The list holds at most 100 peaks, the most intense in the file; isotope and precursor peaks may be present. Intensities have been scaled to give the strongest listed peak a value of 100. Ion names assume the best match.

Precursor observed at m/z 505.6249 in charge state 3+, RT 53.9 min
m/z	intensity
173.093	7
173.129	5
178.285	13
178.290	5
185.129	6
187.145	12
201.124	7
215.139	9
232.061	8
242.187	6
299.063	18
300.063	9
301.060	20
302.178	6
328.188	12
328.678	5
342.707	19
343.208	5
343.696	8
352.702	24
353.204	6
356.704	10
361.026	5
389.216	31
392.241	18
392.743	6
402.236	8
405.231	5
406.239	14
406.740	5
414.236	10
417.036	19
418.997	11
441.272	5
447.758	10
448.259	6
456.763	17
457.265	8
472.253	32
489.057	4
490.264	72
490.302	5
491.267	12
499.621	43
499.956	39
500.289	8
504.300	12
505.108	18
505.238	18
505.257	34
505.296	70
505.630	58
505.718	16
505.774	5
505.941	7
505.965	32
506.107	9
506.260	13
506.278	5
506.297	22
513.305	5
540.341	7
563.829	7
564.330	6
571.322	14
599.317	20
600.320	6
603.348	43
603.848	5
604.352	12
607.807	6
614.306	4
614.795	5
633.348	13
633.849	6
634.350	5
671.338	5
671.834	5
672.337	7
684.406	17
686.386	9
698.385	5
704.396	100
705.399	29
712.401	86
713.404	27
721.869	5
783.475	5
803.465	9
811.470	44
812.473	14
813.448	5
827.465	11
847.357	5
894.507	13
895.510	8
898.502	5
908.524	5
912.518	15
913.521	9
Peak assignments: y(4) at 389.22, y(5) +T at 490.26, y(6) +L at 603.35, y(6)++ at 302.18, y(7) +T at 704.40, y(7)++ at 352.70, y(8) +V at 803.47, y(8)++ at 402.24, b(2) +AL at 185.13, b(5) +REE at 599.32, b(6) +L at 712.40, b(6)++ at 356.70, b(7) +V at 811.47, b(7)++ at 406.24, b(8) +T at 912.52, b(8)++ at 456.76, b(9)++ +L at 513.31, b(10)++ +T at 563.83, y(5)-H2O at 472.25, y(7)-H2O at 686.39, y(7)-H2O++ at 343.70, b(8)-H2O at 894.51, b(8)-H2O++ at 447.76, a(5) at 571.32, a(6) at 684.41, a(7) at 783.48, p-H2O+++ at 499.62, int. VT-CO at 173.13, int. TL-CO at 187.15, int. VT at 201.12, int. TL at 215.14, y(7)++ isotope at 353.20, b(7)++ isotope at 406.74, b(8)-H2O++ isotope at 448.26, b(8)++ isotope at 457.27, y(5) isotope at 491.27, p-H2O+++ isotope at 499.96, p-H2O+++ 2nd isotope at 500.29, b(10)++ isotope at 564.33, b(5) isotope at 600.32, y(6) isotope at 604.35, y(7) isotope at 705.40, b(6) isotope at 713.40, b(7) isotope at 812.47, b(8)-H2O isotope at 895.51, b(8) isotope at 913.52
Possible identities:
* ALREELVTLTGGQK - 99%
Monoisotopic mass: 1513.8464 Da; Bonds covered: 7 of 13; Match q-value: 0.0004; From protein: Oxygen-insensitive NADPH nitroreductase (nfsA, P17117); Position in protein: 55-68; Organism: Escherichia coli; Measured neutral mass: 1513.853 Da; Residues the ladder does not order: A1-L2, R3-E5, G11-K14

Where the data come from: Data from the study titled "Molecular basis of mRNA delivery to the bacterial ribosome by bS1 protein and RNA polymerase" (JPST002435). The sample is from Escherichia coli. Sample conditions: fraction: peptide SEC fraction 11. The digesting enzyme was trypsin. The measurements used Orbitrap Fusion Lumos as the mass spectrometer and HCD for fragmentation.